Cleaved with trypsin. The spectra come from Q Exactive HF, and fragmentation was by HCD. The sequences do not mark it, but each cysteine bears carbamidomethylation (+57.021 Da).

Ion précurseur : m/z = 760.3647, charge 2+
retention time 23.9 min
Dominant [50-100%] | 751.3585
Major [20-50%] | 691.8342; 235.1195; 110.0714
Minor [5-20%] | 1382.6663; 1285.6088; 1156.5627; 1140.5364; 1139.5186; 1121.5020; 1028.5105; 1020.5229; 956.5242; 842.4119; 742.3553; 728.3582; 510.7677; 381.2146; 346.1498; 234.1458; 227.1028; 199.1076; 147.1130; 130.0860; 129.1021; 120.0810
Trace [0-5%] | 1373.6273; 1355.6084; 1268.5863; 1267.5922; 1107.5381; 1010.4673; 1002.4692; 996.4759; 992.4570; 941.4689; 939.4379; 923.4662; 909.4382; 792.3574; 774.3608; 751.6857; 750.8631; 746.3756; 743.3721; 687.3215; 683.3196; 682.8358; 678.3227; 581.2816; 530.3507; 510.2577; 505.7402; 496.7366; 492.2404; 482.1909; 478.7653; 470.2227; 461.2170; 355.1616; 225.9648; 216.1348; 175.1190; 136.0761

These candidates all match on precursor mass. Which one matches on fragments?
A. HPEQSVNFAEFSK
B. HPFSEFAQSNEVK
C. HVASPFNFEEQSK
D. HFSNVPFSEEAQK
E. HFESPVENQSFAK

A

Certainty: almost certain
Annotated peaks:
precursor-H2O++	751.3585
b_2	235.1195
H immonium	110.0714
y_12++	691.8342
F immonium	120.0810
y_11	1285.6088
b_10	1139.5186
y_1-H2O	129.1021
y_12	1382.6663
y_1	147.1130
y_2	234.1458
y_3	381.2146
b_10-H2O	1121.5020
b_3-H2O	346.1498
y_10	1156.5627
int(PE)	227.1028
y_9	1028.5105
y_1-NH3	130.0860
y_7	842.4119
y_6	728.3582
int(PE-CO)	199.1076
b_9	1010.4673
b_11-H2O	1268.5863
b_7	792.3574
y_4	510.2577
b_6	678.3227
b_8	939.4379
b_8++	470.2227
b_9-H2O	992.4570
int(PEQ)	355.1616
y_12-NH3++	683.3196
y_11-H2O	1267.5922
b_7-H2O	774.3608
y_2-H2O	216.1348
y_4-H2O	492.2404
b_12++	687.3215
b_9++	505.7402
b_12-H2O	1355.6084
b_9-H2O++	496.7366
y_8-H2O	923.4662
b_8-H2O++	461.2170
y_8	941.4689
b_12	1373.6273
y_12-H2O++	682.8358